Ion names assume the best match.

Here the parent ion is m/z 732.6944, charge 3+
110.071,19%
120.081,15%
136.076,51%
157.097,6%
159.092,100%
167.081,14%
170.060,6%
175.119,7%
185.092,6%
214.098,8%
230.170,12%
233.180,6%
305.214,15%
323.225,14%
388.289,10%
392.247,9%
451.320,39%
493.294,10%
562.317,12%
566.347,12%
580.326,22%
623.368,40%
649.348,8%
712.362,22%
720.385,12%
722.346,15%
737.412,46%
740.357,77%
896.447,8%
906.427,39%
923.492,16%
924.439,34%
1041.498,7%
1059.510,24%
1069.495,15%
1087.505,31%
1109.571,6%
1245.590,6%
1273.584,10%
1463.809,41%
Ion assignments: Y immonium at 136.076, internal PS-CO at 157.097, W immonium at 159.092, internal PS-H2O at 167.081, internal PS at 185.092, whole tag at 305.214, b(1) at 392.247, y(1) at 451.320, b(2) at 493.294, b(3)-H2O at 562.317, y(2) at 566.347, b(3) at 580.326, y(3) at 623.368, a(4) at 712.362, y(4)-NH3 at 720.385, b(4)-H2O at 722.346, y(4) at 737.412, b(4) at 740.357, a(6) at 896.447, b(6)-H2O at 906.427, y(5) at 923.492, b(6) at 924.439, a(7) at 1059.510, b(7)-H2O at 1069.495, b(7) at 1087.505, y(6) at 1109.571, a(8) at 1245.590, b(8) at 1273.584
First choice: (+304.21)-STSC(+57.02)PSYWWNGDK(+304.21) [99%]
Mods: a TMTpro tag on the N-terminus, carbamidomethylation on C4 and a TMTpro tag on K13 | Molecular formula: C86[13C]14H144N20[15N]4O29S | Calculated monoisotopic mass: 2195.0603 Da | Mass error: +0.5 ppm | Bonds covered: 11 of 12 | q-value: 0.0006 | Neutral mass: 2195.061 Da

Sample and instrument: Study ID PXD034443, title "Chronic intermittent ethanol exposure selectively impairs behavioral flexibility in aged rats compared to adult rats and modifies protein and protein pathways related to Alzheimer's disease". The sample was sourced from Rattus norvegicus. Conditions of this sample: material: hippocampus; time: young adult (8 weeks old at start); tmt mix: ethanol gavage and water gavage rats; fraction: 8. The protease here was trypsin. Spectra were acquired on Q Exactive HF.